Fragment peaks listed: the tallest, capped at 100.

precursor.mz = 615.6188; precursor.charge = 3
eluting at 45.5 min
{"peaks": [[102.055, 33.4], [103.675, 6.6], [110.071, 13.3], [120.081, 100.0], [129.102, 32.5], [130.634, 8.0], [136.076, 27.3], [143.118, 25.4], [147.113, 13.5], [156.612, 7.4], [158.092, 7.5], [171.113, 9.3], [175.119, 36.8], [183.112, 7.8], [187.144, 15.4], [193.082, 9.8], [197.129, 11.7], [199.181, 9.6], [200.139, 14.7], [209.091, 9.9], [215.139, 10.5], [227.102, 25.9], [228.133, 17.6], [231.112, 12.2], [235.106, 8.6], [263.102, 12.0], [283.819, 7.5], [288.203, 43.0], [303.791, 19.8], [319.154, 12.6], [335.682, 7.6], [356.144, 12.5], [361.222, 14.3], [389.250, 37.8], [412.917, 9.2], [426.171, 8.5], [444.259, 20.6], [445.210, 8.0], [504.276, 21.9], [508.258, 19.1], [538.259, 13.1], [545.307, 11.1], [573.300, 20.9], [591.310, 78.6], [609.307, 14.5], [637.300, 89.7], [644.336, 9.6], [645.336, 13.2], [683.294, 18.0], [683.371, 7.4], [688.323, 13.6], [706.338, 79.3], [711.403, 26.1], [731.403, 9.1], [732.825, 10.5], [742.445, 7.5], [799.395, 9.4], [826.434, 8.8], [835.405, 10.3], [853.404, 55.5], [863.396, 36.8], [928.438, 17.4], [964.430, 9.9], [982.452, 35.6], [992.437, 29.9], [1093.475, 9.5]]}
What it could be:
  K[+14.0157]FAM[+15.9949]EPEEFDSDTLR | good, 85%
  anything else | speculative, 15%
Precursor error: +2.6 ppm | Cleavages seen: 11 of 14 | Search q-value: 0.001 | From protein: Protein disulfide-isomerase A4 (PDIA4, P13667) | Location: 485-499 | Species: Homo sapiens
What each peak is: {"102.06": "Imm-E", "120.08": "Imm-F", "158.09": "y1-NH3", "175.12": "y1", "187.14": "int(TL-CO)", "197.13": "int(TL-H2O)", "209.09": "int(EP-H2O)", "215.14": "int(TL)", "227.10": "int(EP)", "235.11": "int(FD-CO)", "263.10": "int(FD)", "288.20": "y2", "319.15": "b5++", "356.14": "int(EPE)", "361.22": "b3", "389.25": "y3", "444.26": "b4-CH4SO", "504.28": "y4", "508.26": "b4", "573.30": "y5-H2O", "591.31": "y5", "609.31": "a5", "637.30": "b5", "688.32": "y6-H2O", "706.34": "y6", "799.40": "b7-CH4SO", "835.41": "a7", "853.40": "y7", "863.40": "b7", "928.44": "b8-CH4SO", "964.43": "y8-H2O", "982.45": "y8", "992.44": "b8", "1093.48": "y9-H2O"}

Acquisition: organism=Homo sapiens. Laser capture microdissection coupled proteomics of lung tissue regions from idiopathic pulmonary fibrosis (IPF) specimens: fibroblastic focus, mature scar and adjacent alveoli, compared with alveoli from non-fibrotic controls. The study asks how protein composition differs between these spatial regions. Conditions of this sample: material: lung tissue, laser capture microdissected; clinical group: idiopathic pulmonary fibrosis. Proteins were proteolysed with trypsin. Instrument: Q Exactive HF; fragmentation: HCD.